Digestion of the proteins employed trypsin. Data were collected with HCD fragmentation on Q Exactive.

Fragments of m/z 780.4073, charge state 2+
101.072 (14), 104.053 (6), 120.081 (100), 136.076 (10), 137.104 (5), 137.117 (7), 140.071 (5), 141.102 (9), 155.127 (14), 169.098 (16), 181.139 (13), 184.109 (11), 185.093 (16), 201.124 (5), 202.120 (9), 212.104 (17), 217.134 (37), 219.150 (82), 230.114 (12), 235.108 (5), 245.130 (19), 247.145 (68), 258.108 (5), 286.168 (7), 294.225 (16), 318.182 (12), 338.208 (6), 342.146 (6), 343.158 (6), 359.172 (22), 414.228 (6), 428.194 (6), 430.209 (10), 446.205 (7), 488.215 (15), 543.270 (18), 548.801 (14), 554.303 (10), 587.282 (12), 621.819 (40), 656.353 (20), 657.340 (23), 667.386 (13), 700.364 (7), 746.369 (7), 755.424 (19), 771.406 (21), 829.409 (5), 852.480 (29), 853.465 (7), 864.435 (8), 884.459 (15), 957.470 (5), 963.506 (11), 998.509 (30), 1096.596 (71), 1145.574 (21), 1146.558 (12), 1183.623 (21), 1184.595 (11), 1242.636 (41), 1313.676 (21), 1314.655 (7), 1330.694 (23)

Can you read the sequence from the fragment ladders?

Precursor neutral mass is 1558.800 Da (m/z 780.4073, charge state 2+).

y series | from C-terminus | start H2O + H+ (19.018):
y1 155.127: +136.109 = K(+8.01)
y2 286.168: +131.041 = M
y3 414.228: +128.060 = Q
y4 543.270: +129.042 = E
y5 656.353: +113.083 = L/I
y6 755.424: +99.071 = V
y7 884.459: +129.035 = E
y8 998.509: +114.050 = N
y9 1145.574: +147.065 = F
y10 1242.636: +97.062 = P
y11 1313.676: +71.040 = A
Delta mass, final y ion to intact peptide (MH+): 246.13 = maybe F + V; order not shown

b series, N-terminal end first, starting from the mass of a proton (1.007):
b2 247.145: +246.138 = maybe F + V; order not shown
b3 318.182: +71.037 = A

Together the steps give {246.138}APFNEVLEQMK[Label:13C(6)15N(2)], with each open stretch written as its mass. Leu and Ile weigh the same, so both are written L.

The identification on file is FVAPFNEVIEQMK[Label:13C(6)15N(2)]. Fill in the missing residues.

Gap 246.138 -> FV (246.137)
The whole peptide comes to 1558.794 Da, against 1558.800 measured.

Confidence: 99%
Ions assigned: 101.072 = Imm-Q; 104.053 = Imm-M; 120.081 = Imm-F; 137.117 = y(1)-H2O; 141.102 = internal AP-CO; 155.127 = y(1); 169.098 = internal AP; 217.134 = internal PF-CO; 219.150 = a(2); 230.114 = internal EQ-CO; 245.130 = internal PF; 247.145 = b(2); 258.108 = internal EQ; 286.168 = y(2); 318.182 = b(3); 359.172 = internal PFN; 414.228 = y(3); 430.209 = internal APFN; 488.215 = internal PFNE; 543.270 = y(4); 587.282 = internal PFNEV; 621.819 = y(10)²⁺; 656.353 = y(5); 657.340 = y(11)²⁺; 700.364 = internal PFNEVI; 755.424 = y(6); 771.406 = precursor-H2O²⁺; 884.459 = y(7); 998.509 = y(8); 1145.574 = y(9); 1242.636 = y(10); 1313.676 = y(11)